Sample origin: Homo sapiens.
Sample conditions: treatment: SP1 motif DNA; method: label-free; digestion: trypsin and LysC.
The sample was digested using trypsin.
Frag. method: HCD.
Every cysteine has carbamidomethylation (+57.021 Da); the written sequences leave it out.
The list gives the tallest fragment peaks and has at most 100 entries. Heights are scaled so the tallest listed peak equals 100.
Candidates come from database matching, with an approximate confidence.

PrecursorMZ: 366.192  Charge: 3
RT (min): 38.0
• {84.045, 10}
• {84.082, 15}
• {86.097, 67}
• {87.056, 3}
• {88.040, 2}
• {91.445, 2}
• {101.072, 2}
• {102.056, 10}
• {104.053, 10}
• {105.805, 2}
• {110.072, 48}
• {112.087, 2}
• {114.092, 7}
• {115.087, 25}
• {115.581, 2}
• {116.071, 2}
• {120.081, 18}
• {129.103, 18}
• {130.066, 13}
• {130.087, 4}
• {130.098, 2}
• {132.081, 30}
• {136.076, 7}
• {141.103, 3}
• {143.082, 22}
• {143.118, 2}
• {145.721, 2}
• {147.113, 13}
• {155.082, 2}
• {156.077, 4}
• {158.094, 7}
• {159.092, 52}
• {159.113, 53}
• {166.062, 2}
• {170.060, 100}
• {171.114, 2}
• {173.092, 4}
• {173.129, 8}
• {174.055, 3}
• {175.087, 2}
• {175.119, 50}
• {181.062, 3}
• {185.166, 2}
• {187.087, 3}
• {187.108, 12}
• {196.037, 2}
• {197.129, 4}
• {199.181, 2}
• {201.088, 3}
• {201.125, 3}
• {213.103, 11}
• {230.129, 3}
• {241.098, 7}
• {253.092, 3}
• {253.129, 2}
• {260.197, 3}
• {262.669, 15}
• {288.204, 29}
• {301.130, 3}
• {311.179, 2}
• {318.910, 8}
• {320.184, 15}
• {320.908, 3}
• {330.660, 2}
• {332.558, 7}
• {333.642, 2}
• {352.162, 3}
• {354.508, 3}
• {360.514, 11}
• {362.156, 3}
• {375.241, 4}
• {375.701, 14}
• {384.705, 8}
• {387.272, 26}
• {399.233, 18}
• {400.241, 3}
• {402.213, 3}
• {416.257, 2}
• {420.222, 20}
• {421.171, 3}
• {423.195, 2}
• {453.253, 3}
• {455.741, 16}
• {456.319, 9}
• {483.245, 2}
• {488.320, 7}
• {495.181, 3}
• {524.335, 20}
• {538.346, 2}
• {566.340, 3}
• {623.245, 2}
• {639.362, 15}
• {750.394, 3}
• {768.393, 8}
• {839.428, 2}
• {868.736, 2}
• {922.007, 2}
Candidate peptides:
#1 WAAEDHVLR, high
Chemical formula: C49H73N15O14
Theoretical neutral mass: 1095.5461 Da
Intensity explained: 51%
Measured neutral mass: 1095.554 Da
Residues whose order the peaks leave open: none
Interpreted peaks: {"86.097": "Imm-L/I", "159.092": "Imm-W", "175.119": "y1", "110.072": "Imm-H", "288.204": "y2", "387.272": "y3", "115.087": "int(AA-CO)", "143.082": "int(AA)", "420.222": "y7^2", "524.335": "y4", "455.741": "y8^2", "639.362": "y5", "320.184": "y5^2", "262.669": "y4^2", "375.701": "y6-H2O^2", "360.514": "p-NH3^3", "102.056": "Imm-E", "84.045": "Imm-E-H2O", "384.705": "y6^2", "768.393": "y6", "158.094": "y1-NH3", "173.092": "int(AE-CO)", "230.129": "a2", "253.092": "int(DH)", "750.394": "y6-H2O", "352.162": "int(DHV)", "201.088": "int(AE)", "88.040": "Imm-D", "112.087": "Imm-R-NH3", "839.428": "y7", "311.179": "y5-H2O^2"}